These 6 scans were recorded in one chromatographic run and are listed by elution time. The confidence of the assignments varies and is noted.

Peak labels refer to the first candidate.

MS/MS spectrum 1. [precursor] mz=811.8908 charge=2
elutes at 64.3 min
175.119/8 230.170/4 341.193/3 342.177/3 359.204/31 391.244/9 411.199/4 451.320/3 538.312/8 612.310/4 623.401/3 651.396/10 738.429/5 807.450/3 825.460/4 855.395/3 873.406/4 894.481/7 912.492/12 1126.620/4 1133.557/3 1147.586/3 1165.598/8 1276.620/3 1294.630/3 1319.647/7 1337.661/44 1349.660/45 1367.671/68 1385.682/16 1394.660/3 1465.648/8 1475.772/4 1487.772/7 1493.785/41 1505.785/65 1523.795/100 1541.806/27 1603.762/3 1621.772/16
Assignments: y1 = 175.119, y3 = 359.204, y3-H2O = 341.193, y3-NH3 = 342.177, y6-H3PO4 = 612.310, y9-H3PO4 = 873.406, y11-H3PO4 = 1133.557
Assignment: (tmtpro)-SFISSSPSS(ph)PSR - toss-up, 55%; alternatively (tmtpro)-SFISSS(ph)PSSPSR - long shot, 15%; alternatively (tmtpro)-SFIS(ph)SSPSSPSR - long shot, 10%; alternatively (tmtpro)-SFISS(ph)SPSSPSR - long shot, 5%

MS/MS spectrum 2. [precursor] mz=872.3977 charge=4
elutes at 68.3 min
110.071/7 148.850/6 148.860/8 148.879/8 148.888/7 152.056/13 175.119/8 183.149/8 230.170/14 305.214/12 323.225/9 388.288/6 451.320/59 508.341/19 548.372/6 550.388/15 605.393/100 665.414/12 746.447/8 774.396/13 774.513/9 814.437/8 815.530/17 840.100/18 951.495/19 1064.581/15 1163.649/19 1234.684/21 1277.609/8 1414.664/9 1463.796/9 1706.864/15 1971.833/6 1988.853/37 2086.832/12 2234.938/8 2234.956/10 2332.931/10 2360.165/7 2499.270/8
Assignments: y1 = 451.320, y2 = 508.341, y3 = 605.393, y5 = 815.530, b4 = 746.447, b15 = 2086.832, b9-H3PO4 = 1277.609, b10-H3PO4 = 1414.664, b15-H3PO4 = 1988.853, b17-H2O = 2332.931, Imm-H = 110.071, tag ion = 305.214
Assignment: (tmtpro)-GRLDSS(ph)EMDHSENEDYTM(ox)SSPLPGK(tmtpro) - toss-up, 40%; alternatively (tmtpro)-GRLDS(ph)SEMDHSENEDYTM(ox)SSPLPGK(tmtpro) - toss-up, 40%; alternatively (tmtpro)-GRLDSSEMDHS(ph)ENEDYTM(ox)SSPLPGK(tmtpro) - long shot, 5%

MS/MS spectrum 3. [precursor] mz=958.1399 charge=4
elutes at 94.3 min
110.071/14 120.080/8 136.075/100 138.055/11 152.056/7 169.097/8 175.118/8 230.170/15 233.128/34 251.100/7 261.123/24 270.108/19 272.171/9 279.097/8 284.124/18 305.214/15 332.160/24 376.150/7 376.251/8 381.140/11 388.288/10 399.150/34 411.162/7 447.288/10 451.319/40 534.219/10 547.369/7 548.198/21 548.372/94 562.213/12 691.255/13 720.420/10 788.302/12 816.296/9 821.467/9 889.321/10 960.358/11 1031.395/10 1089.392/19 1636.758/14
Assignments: y1 = 451.319, y2 = 548.372, y4 = 720.420, y5 = 821.467, y12 = 1636.758, b6 = 691.255, int(PA) = 169.097, int(YP-CO) = 233.128, int(DY-CO) = 251.100, int(YP) = 261.123, int(PGD) = 270.108, int(DY) = 279.097, int(PAD) = 284.124, int(YPA) = 332.160, int(YDP) = 376.150, int(PADD) = 399.150, int(HTGD) = 411.162, int(PGDYD) = 548.198, int(PADDY) = 562.213, Imm-H = 110.071, Imm-Y = 136.075, tag ion = 305.214
Assignment: (ac)-SYPADDYES(ph)EAAYDPYAYPGDYDMHTGDPK(tmtpro) - long shot, 15%; alternatively (ac)-SYPADDYESEAAYDPY(ph)AYPGDYDMHTGDPK(tmtpro) - long shot, 15%; alternatively (ac)-SYPADDYESEAAY(ph)DPYAYPGDYDMHTGDPK(tmtpro) - long shot, 10%; alternatively (ac)-SYPADDYESEAAYDPYAY(ph)PGDYDMHTGDPK(tmtpro) - long shot, 10%

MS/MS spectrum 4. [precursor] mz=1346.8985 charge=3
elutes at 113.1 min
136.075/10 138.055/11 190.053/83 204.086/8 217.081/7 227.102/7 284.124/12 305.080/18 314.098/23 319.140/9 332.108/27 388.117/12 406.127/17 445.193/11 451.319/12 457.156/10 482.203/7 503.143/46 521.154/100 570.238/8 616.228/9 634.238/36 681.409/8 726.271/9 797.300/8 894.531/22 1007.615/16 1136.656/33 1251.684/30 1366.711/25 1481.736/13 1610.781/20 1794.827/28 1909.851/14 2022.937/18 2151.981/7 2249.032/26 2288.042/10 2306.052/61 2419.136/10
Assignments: y1 = 451.319, y3 = 681.409, y5 = 894.531, y6 = 1007.615, y7 = 1136.656, y8 = 1251.684, y9 = 1366.711, y10 = 1481.736, y11 = 1610.781, b1 = 190.053, b2 = 305.080, b3 = 406.127, b4 = 521.154, b5 = 634.238, b6 = 797.300, y13-H3PO4 = 1794.827, y14-H3PO4 = 1909.851, y15-H3PO4 = 2022.937, y16-H3PO4 = 2151.981, y17-H3PO4 = 2249.032, y18-H3PO4 = 2306.052, y19-H3PO4 = 2419.136, b3-H2O = 388.117, b4-CH4SO = 457.156, b4-H2O = 503.143, b5-CH4SO = 570.238, b5-H2O = 616.228, int(DT) = 217.081, int(PE) = 227.102, int(GPE) = 284.124, int(DTD-H2O) = 314.098, int(FGN) = 319.140, int(DTD) = 332.108, int(DTDL) = 445.193, int(FGNY) = 482.203, Imm-Y = 136.075
Assignment: (ac)-M(ox)DTDLYDEFGNYIGPELDS(ph)DEDDDELGRETK(tmtpro) - near certain, 99%
Modifications: acetylation on the N-terminus, oxidation on M1, phosphorylation on S19 and a TMTpro tag on K31
Monoisotopic mass: 4037.6734 Da
Share of listed intensity explained: 96%
Cleavages seen: 15 of 30
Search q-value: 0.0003

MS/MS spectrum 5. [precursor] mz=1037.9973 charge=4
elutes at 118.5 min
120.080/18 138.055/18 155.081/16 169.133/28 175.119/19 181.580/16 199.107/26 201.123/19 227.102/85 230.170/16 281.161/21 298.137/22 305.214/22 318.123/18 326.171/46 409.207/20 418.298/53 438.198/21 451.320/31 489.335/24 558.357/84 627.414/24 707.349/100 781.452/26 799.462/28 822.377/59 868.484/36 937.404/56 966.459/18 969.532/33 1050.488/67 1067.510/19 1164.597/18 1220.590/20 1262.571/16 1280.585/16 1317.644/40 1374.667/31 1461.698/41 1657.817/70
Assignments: y1 = 175.119, y6 = 707.349, y7 = 822.377, y8 = 937.404, y9 = 1050.488, y11 = 1220.590, y12 = 1317.644, y13 = 1374.667, y14 = 1461.698, y16 = 1657.817, b1 = 418.298, b2 = 489.335, y2-NH3 = 318.123, b3-H3PO4 = 558.357, b6-H3PO4 = 799.462, b7-H3PO4 = 966.459, b8-H3PO4 = 1067.510, int(GP) = 155.081, int(PE-CO) = 199.107, int(VT) = 201.123, int(PE) = 227.102, int(APE) = 298.137, int(PEV) = 326.171, tag ion = 305.214
Assignment: (tmtpro)-LAS(ph)PSGS(ph)TSSGLEVVAPEVTSAPVSGPGILDDSATIC(cam)R - toss-up, 50%; alternatively (tmtpro)-LAS(ph)PSGSTSS(ph)GLEVVAPEVTSAPVSGPGILDDSATIC(cam)R - long shot, 10%; alternatively (tmtpro)-LAS(ph)PSGST(ph)SSGLEVVAPEVTSAPVSGPGILDDSATIC(cam)R - long shot, 5%; alternatively (tmtpro)-LAS(ph)PSGSTS(ph)SGLEVVAPEVTSAPVSGPGILDDSATIC(cam)R - long shot, 5%

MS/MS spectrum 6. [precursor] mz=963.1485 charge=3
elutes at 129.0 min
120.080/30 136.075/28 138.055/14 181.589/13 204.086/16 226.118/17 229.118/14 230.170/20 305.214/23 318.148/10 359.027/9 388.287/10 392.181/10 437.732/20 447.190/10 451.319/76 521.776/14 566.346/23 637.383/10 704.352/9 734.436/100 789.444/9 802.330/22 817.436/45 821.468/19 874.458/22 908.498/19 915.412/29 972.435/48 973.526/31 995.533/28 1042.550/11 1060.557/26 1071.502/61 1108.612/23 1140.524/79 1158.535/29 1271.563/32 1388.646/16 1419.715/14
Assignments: y1 = 451.319, y2 = 566.346, y3 = 637.383, y4 = 734.436, y5 = 821.468, y6 = 908.498, y7 = 995.533, y8 = 1108.612, b5 = 802.330, b6 = 915.412, b7 = 972.435, b8 = 1071.502, b9 = 1158.535, b11 = 1388.646, b5-H3PO4 = 704.352, b6-H3PO4 = 817.436, b7-H3PO4 = 874.458, b8-H3PO4 = 973.526, b9-H3PO4 = 1060.557, b9-H2O = 1140.524, b10-H2O = 1271.563, b12-H3PO4 = 1419.715, int(VE) = 229.118, int(VSM) = 318.148, int(VEY) = 392.181, int(SMVE) = 447.190, Imm-Y = 136.075, tag ion = 305.214
Assignment: (tmtpro)-SES(ph)GGLGVSMVEYVLSSSPADK(tmtpro) - likely, 75%; alternatively (tmtpro)-S(ph)ESGGLGVSMVEYVLSSSPADK(tmtpro) - long shot, 20%

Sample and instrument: The sample was obtained from Mus musculus. Experimental condition: material: chondrocytes; extract: phosphopeptide enriched (Fe-NTA); fraction: 02. Proteins were digested with trypsin. Instrument for these spectra: Orbitrap Fusion Lumos.